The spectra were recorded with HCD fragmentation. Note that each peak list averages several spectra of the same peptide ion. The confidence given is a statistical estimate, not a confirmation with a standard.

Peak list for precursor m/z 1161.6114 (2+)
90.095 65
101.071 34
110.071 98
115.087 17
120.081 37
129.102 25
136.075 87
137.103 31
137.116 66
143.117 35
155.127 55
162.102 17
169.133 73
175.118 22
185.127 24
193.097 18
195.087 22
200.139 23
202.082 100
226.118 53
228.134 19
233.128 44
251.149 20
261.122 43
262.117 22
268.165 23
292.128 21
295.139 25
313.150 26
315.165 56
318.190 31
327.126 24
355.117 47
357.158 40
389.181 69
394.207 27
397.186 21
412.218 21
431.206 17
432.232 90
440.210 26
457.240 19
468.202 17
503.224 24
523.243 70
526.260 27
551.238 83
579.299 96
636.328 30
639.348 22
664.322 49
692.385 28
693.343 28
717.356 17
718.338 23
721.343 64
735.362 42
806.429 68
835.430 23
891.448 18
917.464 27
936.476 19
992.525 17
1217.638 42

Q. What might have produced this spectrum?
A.
#1 AVPVC[Carbamidomethyl]GHLGLTPQSVNIFGGYK[Label:13C(6)15N(2)], probability 0.98

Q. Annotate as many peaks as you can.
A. 155.127 [y1] | 318.190 [y2] | 432.232 [y4] | 579.299 [y5] | 692.385 [y6] | 806.429 [y7] | 992.525 [y9] | 1217.638 [y11] | 268.165 [b3] | 721.343 [b7] | 891.448 [b9] | 137.116 [y1-H2O] | 143.117 [a2] | 693.343 [a7] | 262.117 [int FGG] | 295.139 [int PQS-H2O] | 313.150 [int PQS] | 315.165 [int QSV] | 355.117 [int C[Carbamidomethyl]GH] | 357.158 [int PVC[Carbamidomethyl]] | 412.218 [int PQSV] | 468.202 [int C[Carbamidomethyl]GHL] | 526.260 [int PQSVN] | 551.238 [int PVC[Carbamidomethyl]GH] | 639.348 [int PQSVNI] | 664.322 [int PVC[Carbamidomethyl]GHL] | 101.071 [imm. Q] | 110.071 [imm. H] | 120.081 [imm. F] | 136.075 [imm. Y]